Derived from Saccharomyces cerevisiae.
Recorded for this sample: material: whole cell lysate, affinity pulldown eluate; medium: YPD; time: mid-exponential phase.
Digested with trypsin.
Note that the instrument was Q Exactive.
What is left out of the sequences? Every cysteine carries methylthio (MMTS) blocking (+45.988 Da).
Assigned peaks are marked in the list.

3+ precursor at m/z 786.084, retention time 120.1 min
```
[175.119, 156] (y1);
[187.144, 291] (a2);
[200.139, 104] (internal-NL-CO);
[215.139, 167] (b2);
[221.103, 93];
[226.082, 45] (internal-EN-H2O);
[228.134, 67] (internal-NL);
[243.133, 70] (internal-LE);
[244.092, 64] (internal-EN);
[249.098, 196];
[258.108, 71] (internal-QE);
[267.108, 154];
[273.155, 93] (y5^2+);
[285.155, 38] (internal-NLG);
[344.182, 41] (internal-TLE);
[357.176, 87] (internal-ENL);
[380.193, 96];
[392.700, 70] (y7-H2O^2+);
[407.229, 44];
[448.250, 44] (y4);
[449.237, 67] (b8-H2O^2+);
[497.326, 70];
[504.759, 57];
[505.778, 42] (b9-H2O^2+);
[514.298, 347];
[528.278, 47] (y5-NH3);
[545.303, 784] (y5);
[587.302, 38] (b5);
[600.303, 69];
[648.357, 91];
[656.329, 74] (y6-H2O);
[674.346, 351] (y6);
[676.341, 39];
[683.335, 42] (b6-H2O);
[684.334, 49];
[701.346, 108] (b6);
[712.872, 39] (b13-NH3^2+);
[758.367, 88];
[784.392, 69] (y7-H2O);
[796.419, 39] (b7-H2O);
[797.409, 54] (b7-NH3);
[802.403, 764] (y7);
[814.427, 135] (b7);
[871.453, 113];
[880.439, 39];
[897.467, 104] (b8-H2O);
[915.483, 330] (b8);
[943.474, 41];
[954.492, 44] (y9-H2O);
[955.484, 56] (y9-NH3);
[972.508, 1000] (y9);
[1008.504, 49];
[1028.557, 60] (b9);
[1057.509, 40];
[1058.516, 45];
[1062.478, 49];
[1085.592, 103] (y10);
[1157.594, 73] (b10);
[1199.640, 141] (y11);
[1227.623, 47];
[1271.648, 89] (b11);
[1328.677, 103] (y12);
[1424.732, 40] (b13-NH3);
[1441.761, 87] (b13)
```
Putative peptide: TIKDENLTLENLGIQEPSSVR
Probability correct: 99%
Elemental formula: C100H170N28O37
Matched intensity: 78%
Bonds covered: 15 of 20
Source protein: UBX domain-containing protein 4 (UBX4, P54730)
Protein positions: 143-163
Protein's organism: Saccharomyces cerevisiae
Order not shown by the fragments: T1-I2, K3-E5, S18-V20
Looks chimeric with: EHLTEGGNMAFHNHLNDFAHIEDPLER [z=4] - b2 267.11, b3 380.19, y4 514.30, y6 758.37, y7 871.45, y8 1008.50